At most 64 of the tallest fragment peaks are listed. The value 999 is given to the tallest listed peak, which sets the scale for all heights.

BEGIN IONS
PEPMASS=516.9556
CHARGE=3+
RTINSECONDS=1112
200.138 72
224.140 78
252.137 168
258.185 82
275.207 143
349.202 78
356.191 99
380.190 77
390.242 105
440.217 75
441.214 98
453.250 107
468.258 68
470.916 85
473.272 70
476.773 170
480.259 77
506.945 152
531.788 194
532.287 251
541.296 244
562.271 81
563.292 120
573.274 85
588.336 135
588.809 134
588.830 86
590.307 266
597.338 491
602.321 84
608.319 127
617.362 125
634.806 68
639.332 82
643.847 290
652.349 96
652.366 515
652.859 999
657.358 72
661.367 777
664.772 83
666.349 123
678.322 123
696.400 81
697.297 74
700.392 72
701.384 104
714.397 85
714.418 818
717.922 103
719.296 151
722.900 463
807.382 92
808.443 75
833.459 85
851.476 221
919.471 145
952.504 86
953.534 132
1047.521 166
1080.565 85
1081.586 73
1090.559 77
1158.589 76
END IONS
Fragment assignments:
- 200.138: a2
- 258.185: y2-NH3
- 275.207: y2
- 349.202: y6-NH3++
- 356.191: b3
- 390.242: y3
- 440.217: internal PNID
- 468.258: y8-NH3++
- 476.773: y8++
- 480.259: internal LQTH
- 531.788: y9-H2O++
- 532.287: y9-NH3++
- 588.336: y10-H2O++
- 588.830: y10-NH3++
- 597.338: b5
- 617.362: y5
- 652.366: y11-H2O++
- 652.859: y11-NH3++
- 661.367: y11++
- 696.400: y6-H2O
- 714.418: y6
- 833.459: y7-H2O
- 851.476: y7
- 952.504: y8
- 1080.565: y9
What it could be:
1) NIQLQTHPNIDKK 0.99
Modifications: none; Formula: C67H113N21O21; Monoisotopic mass: 1547.8420 Da; Mass error: +1.9 ppm; Cleavages seen: 9 of 12; Neutral mass: 1547.845 Da; Order not shown by the fragments: N1-I2, N9-I10

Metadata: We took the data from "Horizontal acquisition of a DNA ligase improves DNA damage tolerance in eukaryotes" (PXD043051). organism=Adineta vaga. The sample: material: whole animal soluble protein extract. Proteins were cut into peptides with trypsin. Instrument | timsTOF Pro.